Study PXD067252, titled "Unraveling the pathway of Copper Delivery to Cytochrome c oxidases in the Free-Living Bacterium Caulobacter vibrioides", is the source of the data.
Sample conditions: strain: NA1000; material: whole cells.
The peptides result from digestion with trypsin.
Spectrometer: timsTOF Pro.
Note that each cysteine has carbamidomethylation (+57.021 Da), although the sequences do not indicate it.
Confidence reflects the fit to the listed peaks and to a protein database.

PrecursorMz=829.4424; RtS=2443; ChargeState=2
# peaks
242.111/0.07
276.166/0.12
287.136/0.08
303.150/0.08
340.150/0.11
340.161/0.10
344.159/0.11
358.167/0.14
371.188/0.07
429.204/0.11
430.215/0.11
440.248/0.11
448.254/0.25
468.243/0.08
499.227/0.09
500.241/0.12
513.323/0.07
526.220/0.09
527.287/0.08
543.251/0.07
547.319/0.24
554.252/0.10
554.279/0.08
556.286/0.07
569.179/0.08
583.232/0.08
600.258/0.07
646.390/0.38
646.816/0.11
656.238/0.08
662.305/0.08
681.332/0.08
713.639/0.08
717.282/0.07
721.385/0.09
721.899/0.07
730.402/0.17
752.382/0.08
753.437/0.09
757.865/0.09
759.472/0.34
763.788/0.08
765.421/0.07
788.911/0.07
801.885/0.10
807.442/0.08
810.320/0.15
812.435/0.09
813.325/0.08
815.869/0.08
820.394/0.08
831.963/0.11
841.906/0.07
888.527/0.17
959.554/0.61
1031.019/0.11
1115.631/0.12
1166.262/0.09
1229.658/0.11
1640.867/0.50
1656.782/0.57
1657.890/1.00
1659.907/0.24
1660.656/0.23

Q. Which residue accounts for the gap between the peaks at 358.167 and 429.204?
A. The spacing of 71.037 matches alanine (A), whose residue mass is 71.037.

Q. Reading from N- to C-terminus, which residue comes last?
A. R (arginine).

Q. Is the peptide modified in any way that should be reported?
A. No, there is none to report.

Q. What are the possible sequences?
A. AGATGANGVAELVVTATR
ID confidence: confident, 99%

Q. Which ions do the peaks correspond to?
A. y2 at 276.166 | internal GATG at 287.136 | b5-H2O at 340.161 | internal TGAN at 344.159 | b5 at 358.167 | b6 at 429.204 | y4 at 448.254 | b7-NH3 at 526.220 | b7 at 543.251 | y5 at 547.319 | y6 at 646.390 | b9-H2O at 681.332 | y15-NH3^2 at 721.385 | b10-H2O at 752.382 | y7 at 759.472 | y16^2 at 765.421 | y8 at 888.527 | y9 at 959.554 | y11 at 1115.631 | precursor at 1657.890